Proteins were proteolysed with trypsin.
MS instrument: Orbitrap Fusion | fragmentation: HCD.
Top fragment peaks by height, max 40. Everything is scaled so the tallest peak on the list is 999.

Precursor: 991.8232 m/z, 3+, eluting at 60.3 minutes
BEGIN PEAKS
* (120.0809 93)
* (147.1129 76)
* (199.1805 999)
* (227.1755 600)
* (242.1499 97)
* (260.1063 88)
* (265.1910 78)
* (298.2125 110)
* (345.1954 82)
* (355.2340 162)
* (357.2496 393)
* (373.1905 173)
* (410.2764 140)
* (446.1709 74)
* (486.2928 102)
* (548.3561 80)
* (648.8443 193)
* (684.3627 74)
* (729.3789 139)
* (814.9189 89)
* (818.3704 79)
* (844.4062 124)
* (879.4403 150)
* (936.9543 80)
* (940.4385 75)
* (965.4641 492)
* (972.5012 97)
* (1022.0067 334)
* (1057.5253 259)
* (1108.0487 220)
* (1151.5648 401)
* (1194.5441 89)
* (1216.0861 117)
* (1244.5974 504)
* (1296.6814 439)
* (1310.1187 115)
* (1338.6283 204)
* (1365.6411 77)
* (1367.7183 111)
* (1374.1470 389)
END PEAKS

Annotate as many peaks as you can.
147.1129	y1
357.2496	y3
486.2928	y4
729.3789	y6
844.4062	y7
972.5012	y8
1296.6814	y11
648.8443	y11(2+)
1367.7183	y12
684.3627	y12(2+)
814.9189	y15(2+)
879.4403	y16(2+)
936.9543	y17(2+)
965.4641	y18(2+)
1022.0067	y19(2+)
1057.5253	y20(2+)
1108.0487	y21(2+)
1151.5648	y22(2+)
1216.0861	y23(2+)
1310.1187	y25(2+)
1338.6283	y26(2+)
1374.1470	y27(2+)
227.1755	b2
298.2125	b3
355.2340	b4
1244.5974	b25(2+)
1365.6411	y27-NH3(2+)
199.1805	a2
242.1499	int IAG
260.1063	int AGM
373.1905	int IAGM
120.0809	F immonium

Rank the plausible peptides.
IIAGMGESTALGDEGGFAPNLKDNEEPIK [0.99]

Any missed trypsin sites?
No cut occurred after K22, so the count is 1.